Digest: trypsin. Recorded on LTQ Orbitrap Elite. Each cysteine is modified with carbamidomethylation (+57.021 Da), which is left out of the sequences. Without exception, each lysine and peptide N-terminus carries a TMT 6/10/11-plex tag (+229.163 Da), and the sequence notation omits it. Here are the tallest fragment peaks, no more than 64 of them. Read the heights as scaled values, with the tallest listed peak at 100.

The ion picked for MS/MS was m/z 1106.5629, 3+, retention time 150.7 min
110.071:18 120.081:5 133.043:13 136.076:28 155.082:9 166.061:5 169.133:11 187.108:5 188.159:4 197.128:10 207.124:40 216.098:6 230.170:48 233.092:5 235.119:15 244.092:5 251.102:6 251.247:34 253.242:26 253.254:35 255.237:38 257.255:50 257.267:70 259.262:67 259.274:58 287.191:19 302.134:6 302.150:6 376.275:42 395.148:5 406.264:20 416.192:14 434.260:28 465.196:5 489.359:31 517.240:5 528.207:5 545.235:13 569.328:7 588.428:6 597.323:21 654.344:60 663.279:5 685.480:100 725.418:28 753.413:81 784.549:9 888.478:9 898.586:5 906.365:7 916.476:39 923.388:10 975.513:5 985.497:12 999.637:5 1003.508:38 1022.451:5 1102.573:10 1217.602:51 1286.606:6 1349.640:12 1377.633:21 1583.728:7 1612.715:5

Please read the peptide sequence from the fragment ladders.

Precursor record: m/z 1106.5629 | charge 3+ | neutral mass 3316.667 Da.

y series, C-terminal residue first, counted from water plus a proton (19.018):
y1 376.275: +357.257 = K(+229.16)
y2 489.359: +113.084 = L/I
y3 588.428: +99.069 = V
y4 685.480: +97.052 = P
y5 784.549: +99.069 = V
y6 898.586: +114.037 = N
y7 999.637: +101.051 = T
Remainder from the last y ion to MH+: 2318.04 = a gap, not read here

From a start of one proton (1.007), the b ions read from the N-terminal end:
b1 287.191: +286.184 = G with the terminal +229.16
b2 434.260: +147.069 = F
b3 597.323: +163.063 = Y
b4 654.344: +57.021 = G
b5 753.413: +99.069 = V
b6 916.476: +163.063 = Y
b7 1003.508: +87.032 = S
b8 1102.573: +99.065 = V
b9 1217.602: +115.029 = D
b10 1377.633: +160.031 = C(+57.02)

Across the two ladders, b 1377.633 to the complement of y 999.637: 941.41 = a gap, not read here

That gives GFYGVYSVDC<gap 941.41>TNVPVLK; these steps do not settle the rest. L is written for L/I.

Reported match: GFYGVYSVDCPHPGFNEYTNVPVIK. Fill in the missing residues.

941.41 = PHPGFNEY (calculated 941.403)
Whole peptide: calculated 3316.663 Da, measured 3316.667.

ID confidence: 99%
Peaks accounted for: 376.275 = y1+, 489.359 = y2+, 588.428 = y3+, 685.480 = y4+, 784.549 = y5+, 898.586 = y6+, 999.637 = y7+, 287.191 = b1+, 434.260 = b2+, 597.323 = b3+, 654.344 = b4+, 753.413 = b5+, 916.476 = b6+, 1003.508 = b7+, 1102.573 = b8+, 1217.602 = b9+, 1377.633 = b10+, 985.497 = b7-H2O+, 406.264 = a2+, 569.328 = a3+, 725.418 = a5+, 888.478 = a6+, 975.513 = a7+, 1349.640 = a10+, 155.082 = int PG, 169.133 = int VP-CO, 187.108 = int SV, 197.128 = int VP, 207.124 = int PH-CO, 216.098 = int TN, 233.092 = int YS-H2O, 235.119 = int PH, 244.092 = int NE, 251.102 = int YS, 302.134 = int SVD, 302.150 = int PGF, 395.148 = int CPH, 416.192 = int PGFN, 465.196 = int YSVD, 545.235 = int PGFNE, 110.071 = imm H, 120.081 = imm F, 133.043 = imm C(cam), 136.076 = imm Y, 230.170 = intact tag